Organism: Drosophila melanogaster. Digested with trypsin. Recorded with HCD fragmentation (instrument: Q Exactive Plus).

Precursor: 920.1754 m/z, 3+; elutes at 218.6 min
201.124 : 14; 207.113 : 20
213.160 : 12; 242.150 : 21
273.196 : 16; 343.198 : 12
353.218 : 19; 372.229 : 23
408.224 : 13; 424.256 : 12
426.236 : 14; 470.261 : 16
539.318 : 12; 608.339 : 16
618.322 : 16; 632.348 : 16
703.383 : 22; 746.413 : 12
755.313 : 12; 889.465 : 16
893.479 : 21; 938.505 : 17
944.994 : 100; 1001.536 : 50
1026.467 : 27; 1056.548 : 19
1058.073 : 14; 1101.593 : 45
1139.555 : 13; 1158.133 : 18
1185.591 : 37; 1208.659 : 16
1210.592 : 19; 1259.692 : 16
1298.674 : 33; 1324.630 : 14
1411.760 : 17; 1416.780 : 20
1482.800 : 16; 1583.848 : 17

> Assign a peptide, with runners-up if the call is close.
VAATTLSLLGTFTALIEYFKATGGNAK (0.99)

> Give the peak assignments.
201.124 = y2-NH3; 242.150 = b3; 343.198 = b4; 426.236 = b5-H2O; 539.318 = b6-H2O; 618.322 = y7; 746.413 = y8; 893.479 = y9; 944.994 = y18^2+; 1001.536 = y19^2+; 1056.548 = y10; 1058.073 = y20^2+; 1101.593 = y21^2+; 1158.133 = y22^2+; 1185.591 = y11; 1208.659 = y23^2+; 1298.674 = y12; 1411.760 = y13; 1482.800 = y14; 1583.848 = y15

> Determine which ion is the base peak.
The ion observed at m/z 944.994 is y18^2+. It represents the last 18 residues (GTFTALIEYFKATGGNAK), charge 2+.

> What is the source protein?
EG:165H7.3 protein (ebo, O46055), residues 729 to 755.

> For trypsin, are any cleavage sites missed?
No cut occurred after K20, so the count is 1.